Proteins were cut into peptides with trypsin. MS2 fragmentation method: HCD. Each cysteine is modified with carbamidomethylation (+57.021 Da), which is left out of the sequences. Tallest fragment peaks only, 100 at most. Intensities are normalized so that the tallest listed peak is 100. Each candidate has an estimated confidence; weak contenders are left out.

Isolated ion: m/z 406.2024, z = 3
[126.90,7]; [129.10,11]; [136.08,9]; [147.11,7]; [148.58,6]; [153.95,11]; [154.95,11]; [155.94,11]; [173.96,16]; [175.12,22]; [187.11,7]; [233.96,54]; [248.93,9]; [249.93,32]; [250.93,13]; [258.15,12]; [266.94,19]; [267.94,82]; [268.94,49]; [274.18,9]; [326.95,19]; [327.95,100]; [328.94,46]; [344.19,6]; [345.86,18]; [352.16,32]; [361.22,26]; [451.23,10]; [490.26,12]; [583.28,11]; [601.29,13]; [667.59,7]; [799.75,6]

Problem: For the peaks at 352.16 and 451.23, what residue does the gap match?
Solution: For a gap of 99.07, the match is valine (V), with residue mass 99.07.

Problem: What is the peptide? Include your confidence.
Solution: DVHVFEESVR - 0.99

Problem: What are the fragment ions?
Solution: y1 at 175.12; a2 at 187.11; y2 at 274.18; y3-NH3 at 344.19; b3 at 352.16; y3 at 361.22; b4 at 451.23; y4 at 490.26; y5-H2O at 601.29

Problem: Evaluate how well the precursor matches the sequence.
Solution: The error is -2.5 ppm relative to the theoretical m/z of 406.2034.

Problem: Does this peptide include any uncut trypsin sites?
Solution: Count: 0.